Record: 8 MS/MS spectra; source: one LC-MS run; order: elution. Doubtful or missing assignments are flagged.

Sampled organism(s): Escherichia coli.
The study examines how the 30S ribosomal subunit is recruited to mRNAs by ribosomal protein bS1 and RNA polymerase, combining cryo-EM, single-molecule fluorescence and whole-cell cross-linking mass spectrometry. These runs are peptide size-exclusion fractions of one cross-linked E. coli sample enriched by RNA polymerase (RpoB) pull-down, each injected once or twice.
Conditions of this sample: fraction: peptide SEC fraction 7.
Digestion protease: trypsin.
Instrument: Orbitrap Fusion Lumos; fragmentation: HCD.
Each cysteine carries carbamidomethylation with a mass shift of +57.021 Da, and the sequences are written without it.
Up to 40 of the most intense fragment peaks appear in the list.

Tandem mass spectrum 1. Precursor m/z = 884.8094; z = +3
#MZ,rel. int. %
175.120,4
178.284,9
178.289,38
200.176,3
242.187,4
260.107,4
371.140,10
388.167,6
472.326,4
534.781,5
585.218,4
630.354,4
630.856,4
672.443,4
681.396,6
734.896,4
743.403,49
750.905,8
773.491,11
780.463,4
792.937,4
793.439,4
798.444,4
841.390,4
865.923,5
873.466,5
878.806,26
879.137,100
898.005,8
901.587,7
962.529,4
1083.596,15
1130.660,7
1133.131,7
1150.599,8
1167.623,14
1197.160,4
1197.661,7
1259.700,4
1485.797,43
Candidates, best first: no peptide assigned

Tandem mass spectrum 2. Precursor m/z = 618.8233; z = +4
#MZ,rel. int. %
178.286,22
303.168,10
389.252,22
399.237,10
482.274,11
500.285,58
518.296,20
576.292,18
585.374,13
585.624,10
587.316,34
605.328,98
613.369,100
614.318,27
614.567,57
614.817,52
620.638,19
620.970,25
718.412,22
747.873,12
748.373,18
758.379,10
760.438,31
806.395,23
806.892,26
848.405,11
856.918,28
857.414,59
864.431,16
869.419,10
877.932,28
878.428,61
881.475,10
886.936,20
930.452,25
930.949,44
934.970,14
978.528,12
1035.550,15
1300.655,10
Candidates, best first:
1. RIETLFT(-18.01)NDLDHGPYISETLR (prob. 30%)
2. RIETLFTNDLD(-18.01)HGPYISETLR (prob. 25%)
3. RIETLFTND(-18.01)LDHGPYISETLR (prob. 25%)
Localization is not certain.
Assignments (best match): [(303.168, "y5^2"), (389.252, "y3"), (399.237, "b3"), (482.274, "b4-H2O"), (500.285, "b4"), (518.296, "y4"), (585.374, "a5"), (585.624, "b15^3"), (587.316, "y5-H2O"), (605.328, "y5"), (613.369, "b5"), (614.318, "precursor-H2O^4"), (614.567, "precursor-NH3^4"), (614.817, "precursor-NH3^4 isotope"), (620.638, "y16^3"), (620.970, "y16^3 isotope"), (718.412, "y6"), (747.873, "b13^2"), (748.373, "b13^2 isotope"), (758.379, "y13^2"), (760.438, "b6"), (806.395, "y14-H2O^2"), (806.892, "y14-NH3^2"), (848.405, "y15-NH3^2"), (856.918, "y15^2"), (869.419, "b15-NH3^2"), (877.932, "b15^2"), (881.475, "y7"), (930.452, "y16^2"), (930.949, "y16^2 isotope"), (978.528, "y8"), (1035.550, "y9"), (1300.655, "b11")]

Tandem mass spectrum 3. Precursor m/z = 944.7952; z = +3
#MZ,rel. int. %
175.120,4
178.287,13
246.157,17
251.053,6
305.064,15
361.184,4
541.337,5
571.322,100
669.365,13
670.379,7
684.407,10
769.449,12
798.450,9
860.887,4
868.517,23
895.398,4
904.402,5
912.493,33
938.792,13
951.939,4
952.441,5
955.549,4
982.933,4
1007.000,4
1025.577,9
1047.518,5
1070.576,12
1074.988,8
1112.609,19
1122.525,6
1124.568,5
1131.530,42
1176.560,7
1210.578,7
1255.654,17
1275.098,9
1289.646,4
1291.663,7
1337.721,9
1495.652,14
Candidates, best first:
1. AVIESEN(+0.98)SAERDQLLENLQEGMEVK (prob. 70%)
2. AVIESENSAERDQ(+0.98)LLENLQEGMEVK (prob. 15%)
Localization is not certain.
Assignments (best match): [(938.792, "precursor-H2O^3"), (1007.000, "b18^2"), (1047.518, "y9"), (1176.560, "y10"), (1210.578, "y21^2"), (1275.098, "y22^2"), (1289.646, "y11")]

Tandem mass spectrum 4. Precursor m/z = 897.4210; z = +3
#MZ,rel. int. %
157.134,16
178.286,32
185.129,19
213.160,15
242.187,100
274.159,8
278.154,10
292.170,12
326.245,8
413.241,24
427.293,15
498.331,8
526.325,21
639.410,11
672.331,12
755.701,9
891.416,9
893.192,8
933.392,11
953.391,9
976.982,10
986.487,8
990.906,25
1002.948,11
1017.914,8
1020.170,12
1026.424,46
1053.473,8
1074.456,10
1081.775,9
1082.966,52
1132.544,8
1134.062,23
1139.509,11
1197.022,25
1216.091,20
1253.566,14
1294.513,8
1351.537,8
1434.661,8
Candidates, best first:
1. ALLDILADE(+14.02)KENGPEDTTQDDDMK (prob. 20%)
2. ALLDILADEKE(+14.02)NGPEDTTQDDDMK (prob. 20%)
Localization is not certain.
Assignments (best match): [(157.134, "a2"), (185.129, "b2"), (278.154, "y2"), (413.241, "b4"), (498.331, "a5"), (526.325, "b5"), (639.410, "b6"), (891.416, "precursor-H2O^3"), (933.392, "y16^2"), (953.391, "y8"), (990.906, "y17^2"), (1017.914, "y18-NH3^2"), (1026.424, "y18^2"), (1074.456, "y19-NH3^2"), (1082.966, "y19^2"), (1139.509, "y20^2"), (1197.022, "y21^2"), (1253.566, "y22^2"), (1294.513, "y11"), (1351.537, "y12")]

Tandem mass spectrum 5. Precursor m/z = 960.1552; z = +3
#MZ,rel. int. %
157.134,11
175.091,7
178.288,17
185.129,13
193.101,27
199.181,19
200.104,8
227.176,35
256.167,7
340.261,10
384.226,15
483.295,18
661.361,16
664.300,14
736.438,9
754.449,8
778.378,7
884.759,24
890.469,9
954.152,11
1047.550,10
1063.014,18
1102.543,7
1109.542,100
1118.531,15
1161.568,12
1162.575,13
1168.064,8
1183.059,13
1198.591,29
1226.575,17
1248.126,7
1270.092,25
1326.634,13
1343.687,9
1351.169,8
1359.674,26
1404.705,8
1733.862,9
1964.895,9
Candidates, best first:
1. ILLSSM(+15.99)PGCAVTEVEIDGVLHE(+14.02)YSTK (prob. 35%)
Assignments: [(199.181, "a2"), (227.176, "b2"), (340.261, "b3"), (661.361, "b6"), (778.378, "y6"), (884.759, "y24^3"), (954.152, "precursor-H2O^3"), (1047.550, "y9"), (1109.542, "y20^2"), (1162.575, "y10"), (1183.059, "y21^2"), (1226.575, "y22^2"), (1270.092, "y23^2"), (1326.634, "y24^2"), (1404.705, "y12"), (1733.862, "y15")]

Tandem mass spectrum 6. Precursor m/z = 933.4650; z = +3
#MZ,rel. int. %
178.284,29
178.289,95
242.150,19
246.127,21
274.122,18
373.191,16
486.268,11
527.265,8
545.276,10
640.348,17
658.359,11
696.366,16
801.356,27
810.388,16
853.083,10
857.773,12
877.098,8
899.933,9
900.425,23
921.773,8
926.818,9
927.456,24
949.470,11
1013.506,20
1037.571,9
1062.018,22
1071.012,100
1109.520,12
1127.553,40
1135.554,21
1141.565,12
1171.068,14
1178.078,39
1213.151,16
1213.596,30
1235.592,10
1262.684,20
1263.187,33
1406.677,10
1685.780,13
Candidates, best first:
1. LGAMATIN(+0.98)QVIDQETAQLVAEEMGHK (prob. 70%)
2. LGAMATINQ(+0.98)VIDQETAQLVAEEMGHK (prob. 20%)
Localization is not certain.
Assignments (best match): [(242.150, "b3"), (274.122, "internal AMA"), (373.191, "b4"), (527.265, "b6-H2O"), (545.276, "b6"), (640.348, "b7-H2O"), (658.359, "b7"), (801.356, "y7"), (853.083, "y23^3"), (899.933, "y16^2"), (900.425, "y8"), (927.456, "precursor-H2O^3"), (949.470, "y17^2"), (1013.506, "y9"), (1071.012, "y19^2"), (1127.553, "y20^2"), (1141.565, "y10"), (1178.078, "y21^2"), (1213.596, "y22^2"), (1685.780, "y15")]

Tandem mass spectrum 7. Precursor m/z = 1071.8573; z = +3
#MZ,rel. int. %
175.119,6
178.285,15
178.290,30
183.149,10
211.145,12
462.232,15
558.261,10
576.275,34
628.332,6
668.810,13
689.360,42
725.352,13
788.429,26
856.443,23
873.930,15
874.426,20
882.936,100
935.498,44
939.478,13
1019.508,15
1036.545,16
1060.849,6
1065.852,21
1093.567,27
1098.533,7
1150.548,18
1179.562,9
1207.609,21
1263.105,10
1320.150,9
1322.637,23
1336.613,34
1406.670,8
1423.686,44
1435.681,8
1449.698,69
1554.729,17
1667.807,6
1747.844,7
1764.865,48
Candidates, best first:
1. DIKE(+14.02)QEVYMGEIPLMTDNGTFVINGTER (prob. 55%)
2. D(+14.02)IKEQEVYMGEIPLMTDNGTFVINGTER (prob. 25%)
3. DIK(+14.02)EQEVYMGEIPLMTDNGTFVINGTER (prob. 5%)
Localization is not certain.
Assignments (best match): [(175.119, "y1"), (183.149, "internal IP-CO"), (211.145, "internal IP"), (462.232, "y4"), (558.261, "y5-H2O"), (576.275, "y5"), (628.332, "b5"), (668.810, "b11^2"), (689.360, "y6"), (725.352, "b12^2"), (788.429, "y7"), (856.443, "b7"), (873.930, "y16-H2O^2"), (874.426, "y16-NH3^2"), (882.936, "y16^2"), (935.498, "y8"), (939.478, "y17^2"), (1019.508, "b8"), (1036.545, "y9"), (1065.852, "precursor-H2O^3"), (1093.567, "y10"), (1150.548, "b9"), (1179.562, "y21^2"), (1207.609, "y11"), (1263.105, "b22^2"), (1322.637, "y12"), (1336.613, "b11"), (1406.670, "y13-NH3"), (1423.686, "y13"), (1449.698, "b12"), (1554.729, "y14"), (1667.807, "y15"), (1747.844, "y16-NH3"), (1764.865, "y16")]

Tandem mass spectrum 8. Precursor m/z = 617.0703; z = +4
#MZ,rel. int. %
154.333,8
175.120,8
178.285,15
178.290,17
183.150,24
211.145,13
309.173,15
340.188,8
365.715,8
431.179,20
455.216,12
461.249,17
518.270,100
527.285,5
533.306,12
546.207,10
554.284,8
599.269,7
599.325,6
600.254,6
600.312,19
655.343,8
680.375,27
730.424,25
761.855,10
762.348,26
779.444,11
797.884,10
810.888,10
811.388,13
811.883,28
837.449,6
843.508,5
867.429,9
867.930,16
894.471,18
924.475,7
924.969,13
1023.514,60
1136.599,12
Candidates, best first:
1. VALQDAGLSVSDIDDVILVGGQTR, carrying an aluminium ion in place of three protons (+23.958 Da) at an undetermined site (prob. 40%)
Assignments: [(175.120, "y1"), (309.173, "y6^2"), (365.715, "y7^2"), (461.249, "y4"), (518.270, "y5"), (527.285, "b5"), (599.325, "y6-H2O"), (600.312, "y6-NH3"), (655.343, "b7"), (730.424, "y7"), (837.449, "b9-H2O"), (843.508, "y8")]